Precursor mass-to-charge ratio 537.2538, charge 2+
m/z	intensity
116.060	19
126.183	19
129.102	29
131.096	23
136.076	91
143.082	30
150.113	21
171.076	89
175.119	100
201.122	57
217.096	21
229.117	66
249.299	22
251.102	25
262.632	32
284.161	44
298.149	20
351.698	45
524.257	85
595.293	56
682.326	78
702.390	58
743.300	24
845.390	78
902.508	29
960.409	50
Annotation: 175.119 -> y1 +R, 524.257 -> y4 +PHD, 262.632 -> y4 2+, 595.293 -> y5 +A, 298.149 -> y5 2+, 682.326 -> y6 +S, 845.390 -> y7 +Y, 960.409 -> y8 +D, 229.117 -> b2 +ID, 201.122 -> a2, 251.102 -> int YS, 136.076 -> imm Y
Candidate sequences:
1. IDYSAPHDR (prob. 99%)
Molecular formula: C46H68N14O16
Theoretical neutral mass: 1072.4938 Da
Matched intensity: 61%
Bonds covered: 6 of 8
Protein's organism: Physcomitrium patens
Precursor neutral mass: 1072.493 Da

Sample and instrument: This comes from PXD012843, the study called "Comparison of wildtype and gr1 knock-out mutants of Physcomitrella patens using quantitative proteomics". Sample organism: Physcomitrium patens. The sample: material: protonema; treatment: high light; time: 1 h; mixed genotypes: wild type background (plastid roGFP2 sensor line) and gr1 knockout. enzyme=trypsin. Which instrument and fragmentation? Q Exactive and HCD.